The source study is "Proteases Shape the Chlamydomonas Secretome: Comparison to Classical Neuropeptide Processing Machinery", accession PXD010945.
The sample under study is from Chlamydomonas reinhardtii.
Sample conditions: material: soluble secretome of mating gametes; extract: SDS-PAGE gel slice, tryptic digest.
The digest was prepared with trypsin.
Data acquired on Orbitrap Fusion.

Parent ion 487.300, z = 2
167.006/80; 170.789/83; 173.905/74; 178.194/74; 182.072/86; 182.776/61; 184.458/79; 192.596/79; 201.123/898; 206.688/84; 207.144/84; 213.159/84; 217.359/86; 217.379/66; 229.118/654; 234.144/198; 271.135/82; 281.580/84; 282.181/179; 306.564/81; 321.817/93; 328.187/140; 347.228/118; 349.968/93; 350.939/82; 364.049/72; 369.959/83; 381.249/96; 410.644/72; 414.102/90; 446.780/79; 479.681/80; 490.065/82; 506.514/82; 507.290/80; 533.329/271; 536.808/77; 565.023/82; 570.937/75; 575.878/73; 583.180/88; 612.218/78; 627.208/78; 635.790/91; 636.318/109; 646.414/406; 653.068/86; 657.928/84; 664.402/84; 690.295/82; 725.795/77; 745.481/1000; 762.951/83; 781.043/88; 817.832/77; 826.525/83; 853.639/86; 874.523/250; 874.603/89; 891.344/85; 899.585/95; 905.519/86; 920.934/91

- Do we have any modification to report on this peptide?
  No, none.

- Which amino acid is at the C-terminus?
  K (lysine).

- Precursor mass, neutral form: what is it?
  Mass (neutral) 972.585 Da, computed as (m/z − 1.00728) × 2.

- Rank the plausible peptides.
    VEVLSVISK, 99%

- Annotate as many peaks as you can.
  201.123 = a(2); 213.159 = internal VL; 229.118 = b(2); 234.144 = y(2); 328.187 = b(3); 347.228 = y(3); 533.329 = y(5); 646.414 = y(6); 745.481 = y(7); 874.523 = y(8)